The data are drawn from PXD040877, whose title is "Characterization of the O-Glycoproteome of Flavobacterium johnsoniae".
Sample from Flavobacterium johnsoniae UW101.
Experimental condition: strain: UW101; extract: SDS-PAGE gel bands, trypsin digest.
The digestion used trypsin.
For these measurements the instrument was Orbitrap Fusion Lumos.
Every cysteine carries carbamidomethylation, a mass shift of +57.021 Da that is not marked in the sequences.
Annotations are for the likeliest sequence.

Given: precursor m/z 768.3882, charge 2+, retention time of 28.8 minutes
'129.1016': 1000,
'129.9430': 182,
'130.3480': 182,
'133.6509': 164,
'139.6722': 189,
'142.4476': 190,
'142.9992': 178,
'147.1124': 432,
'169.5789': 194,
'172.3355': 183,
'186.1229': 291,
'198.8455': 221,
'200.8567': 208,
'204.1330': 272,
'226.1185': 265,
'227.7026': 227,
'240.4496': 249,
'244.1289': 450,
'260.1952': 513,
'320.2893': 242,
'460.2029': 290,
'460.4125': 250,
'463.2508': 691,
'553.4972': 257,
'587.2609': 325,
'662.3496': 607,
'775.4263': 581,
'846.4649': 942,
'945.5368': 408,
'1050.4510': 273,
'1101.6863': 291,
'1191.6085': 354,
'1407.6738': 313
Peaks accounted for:
| m/z | ion |
|---|---|
| 129.1016 | y1-18 |
| 147.1124 | y1 |
| 186.1229 | y2-18 |
| 204.1330 | y2 |
| 226.1185 | b2-18 |
| 244.1289 | b2 |
| 460.2029 | b4 |
| 463.2508 | y5 |
| 662.3496 | y7 |
| 775.4263 | y8 |
| 846.4649 | y9 |
| 945.5368 | y10 |
| 1191.6085 | y12 |
| 1407.6738 | y14 |
Best candidate: KDTDMVALAQTGTGK
P(correct): 99%
Also possible: nothing close
Modified residues: none | Error: -2.8 ppm | Intensity explained: 60% | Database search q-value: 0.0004 | Species: Flavobacterium johnsoniae | Neutral mass: 1534.762 Da | Specificity: one end was not made by the enzyme | Order taken from the database: A9-Q10, T11-T13